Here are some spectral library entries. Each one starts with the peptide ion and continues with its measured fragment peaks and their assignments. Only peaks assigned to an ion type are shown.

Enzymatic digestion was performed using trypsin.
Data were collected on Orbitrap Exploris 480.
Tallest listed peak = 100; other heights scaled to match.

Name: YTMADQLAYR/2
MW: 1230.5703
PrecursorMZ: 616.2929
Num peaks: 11
136.0750 100 immonium Y
158.0920 19 y1-17
175.1179 84 y1
237.1231 31 a2
247.1070 15 b2-18
265.1175 16 b2
409.2181 10 y3
650.3577 21 y5
765.3865 27 y6
836.4257 41 y7
967.4725 42 y8
Assignment confidence: 99%

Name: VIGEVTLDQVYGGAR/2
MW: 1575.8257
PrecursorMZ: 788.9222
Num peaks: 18
136.0752 50 immonium Y
175.1186 67 y1
185.1643 100 a2
213.1594 31 b2
270.1813 12 b3
286.1400 25 internal GEV
300.1559 13 internal IGE
360.2024 11 y4
371.2290 18 a4
399.2278 13 b4
523.2660 16 y5
622.3257 14 y6
750.3852 38 y7
865.4205 41 y8
978.5071 51 y9
1079.5442 100 y10
1178.6172 34 y11
1364.6833 69 y13
Assignment confidence: 99%

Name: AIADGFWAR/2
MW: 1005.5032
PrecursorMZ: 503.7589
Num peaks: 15
120.0805 46 immonium F
157.1330 100 a2
158.0920 5 y1-17
159.0915 9 immonium W
175.1184 34 y1
185.1283 36 b2
244.0904 3 internal ADG
246.1545 3 y2
256.1644 4 b3
320.1241 4 internal DGF
432.2330 4 y3
579.3029 5 y4
636.3226 41 y5
751.3469 25 y6
822.3863 82 y7
Assignment confidence: 99%

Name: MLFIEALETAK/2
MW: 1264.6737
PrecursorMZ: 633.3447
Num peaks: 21
120.0798 69 immonium F
129.1014 12 y1-18
130.0849 5 y1-17
147.1124 14 y1
157.1315 9 internal AL-28
185.1267 10 internal AL
201.1222 14 y2-17
217.1352 100 a2
233.1633 28 internal LF-28
245.1307 46 b2
261.1575 9 internal LF
314.1682 10 internal IEA
319.1952 8 y3
392.1973 15 b3
448.2359 7 y4
461.2333 7 internal FIEA
561.3221 12 y5
743.3922 10 y7-18
761.3929 44 y7
874.4840 21 y8
1021.5477 35 y9
Assignment confidence: 99%